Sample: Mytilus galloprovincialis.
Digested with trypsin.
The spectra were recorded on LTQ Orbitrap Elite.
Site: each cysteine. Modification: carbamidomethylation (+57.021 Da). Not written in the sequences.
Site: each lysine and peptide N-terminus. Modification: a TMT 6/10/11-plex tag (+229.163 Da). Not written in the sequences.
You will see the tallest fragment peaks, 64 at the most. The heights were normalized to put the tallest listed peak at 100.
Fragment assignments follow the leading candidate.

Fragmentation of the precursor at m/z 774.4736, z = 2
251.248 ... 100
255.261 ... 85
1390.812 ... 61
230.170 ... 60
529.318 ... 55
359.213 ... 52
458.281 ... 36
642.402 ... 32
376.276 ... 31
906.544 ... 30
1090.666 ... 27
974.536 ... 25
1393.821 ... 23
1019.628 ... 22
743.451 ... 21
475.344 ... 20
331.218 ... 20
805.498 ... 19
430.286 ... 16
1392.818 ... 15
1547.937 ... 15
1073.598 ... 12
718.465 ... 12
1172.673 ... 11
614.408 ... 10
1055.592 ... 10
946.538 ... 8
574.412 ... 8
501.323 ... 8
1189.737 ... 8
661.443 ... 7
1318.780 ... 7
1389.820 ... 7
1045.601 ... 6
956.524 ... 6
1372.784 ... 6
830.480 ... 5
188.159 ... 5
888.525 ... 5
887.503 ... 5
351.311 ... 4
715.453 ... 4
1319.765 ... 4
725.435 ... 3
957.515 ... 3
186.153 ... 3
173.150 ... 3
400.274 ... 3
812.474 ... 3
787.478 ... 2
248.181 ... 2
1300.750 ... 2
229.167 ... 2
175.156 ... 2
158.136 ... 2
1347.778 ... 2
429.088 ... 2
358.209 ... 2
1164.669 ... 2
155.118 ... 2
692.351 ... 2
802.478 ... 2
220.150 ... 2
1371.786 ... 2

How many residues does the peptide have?
Peptide length = 11 residues.

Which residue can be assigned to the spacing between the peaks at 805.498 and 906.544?
The gap is 101.046, which matches threonine (T), residue mass 101.048.

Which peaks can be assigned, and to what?
230.170 [intact tag]; 331.218 [a1]; 359.213 [b1]; 376.276 [y1]; 430.286 [a2]; 458.281 [b2]; 475.344 [y2]; 501.323 [a3]; 529.318 [b3]; 574.412 [y3]; 614.408 [a4]; 642.402 [b4]; 661.443 [y4]; 715.453 [a5]; 718.465 [y5]; 725.435 [b5-H2O]; 743.451 [b5]; 805.498 [y6]; 812.474 [b6-H2O]; 830.480 [b6]; 887.503 [b7]; 906.544 [y7]; 946.538 [a8]; 956.524 [b8-H2O]; 974.536 [b8]; 1019.628 [y8]; 1045.601 [a9]; 1055.592 [b9-H2O]; 1073.598 [b9]; 1090.666 [y9]; 1172.673 [b10]; 1189.737 [y10]; 1547.937 [precursor]

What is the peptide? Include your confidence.
EVALTSGSVVK (confidence 0.99)

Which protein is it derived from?
Uncharacterized protein (MGAL_10B034230, A0A8B6GA40), residues 61 to 71; it is shared, with other genes numbering 3.

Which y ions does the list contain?
y1, y2, y3, y4, y5, y6, y7, y8, y9 and y10.

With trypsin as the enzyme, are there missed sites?
It has none.

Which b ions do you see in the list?
b1, b2, b3, b4, b5, b6, b7, b8, b9 and b10.